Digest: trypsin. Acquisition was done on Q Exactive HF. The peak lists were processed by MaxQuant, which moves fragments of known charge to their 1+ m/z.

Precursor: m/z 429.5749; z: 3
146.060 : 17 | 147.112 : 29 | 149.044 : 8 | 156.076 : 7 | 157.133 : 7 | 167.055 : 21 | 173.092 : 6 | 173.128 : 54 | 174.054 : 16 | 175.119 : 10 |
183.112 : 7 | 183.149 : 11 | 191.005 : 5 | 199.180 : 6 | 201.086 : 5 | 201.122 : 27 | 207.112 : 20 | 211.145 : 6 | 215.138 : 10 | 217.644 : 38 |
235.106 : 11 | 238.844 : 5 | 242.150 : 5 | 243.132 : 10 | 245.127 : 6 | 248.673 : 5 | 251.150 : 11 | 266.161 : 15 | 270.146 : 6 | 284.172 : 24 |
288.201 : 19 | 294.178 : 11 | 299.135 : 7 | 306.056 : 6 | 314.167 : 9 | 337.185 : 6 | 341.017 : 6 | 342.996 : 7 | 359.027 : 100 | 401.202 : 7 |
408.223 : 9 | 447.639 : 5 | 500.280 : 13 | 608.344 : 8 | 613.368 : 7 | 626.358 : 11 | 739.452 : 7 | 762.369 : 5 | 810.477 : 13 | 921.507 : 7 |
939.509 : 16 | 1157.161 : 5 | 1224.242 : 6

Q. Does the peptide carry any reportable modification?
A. None to report.

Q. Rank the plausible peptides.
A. {"FSLEALQTIHK": "99%"}

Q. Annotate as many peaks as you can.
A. 147.112 (y1), 207.112 (a2), 235.106 (b2), 266.161 (y2-H2O), 284.172 (y2), 314.167 (internal-LEA), 401.202 (internal-SLEA), 608.344 (y5-H2O), 626.358 (y5), 739.452 (y6), 810.477 (y7), 921.507 (y8-H2O), 939.509 (y8)

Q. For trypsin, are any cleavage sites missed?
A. No missed cleavages.

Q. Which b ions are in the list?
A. b2.

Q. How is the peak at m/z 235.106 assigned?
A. The ion b2 accounts for m/z 235.106: the first 2 residues (FS), charge 1+.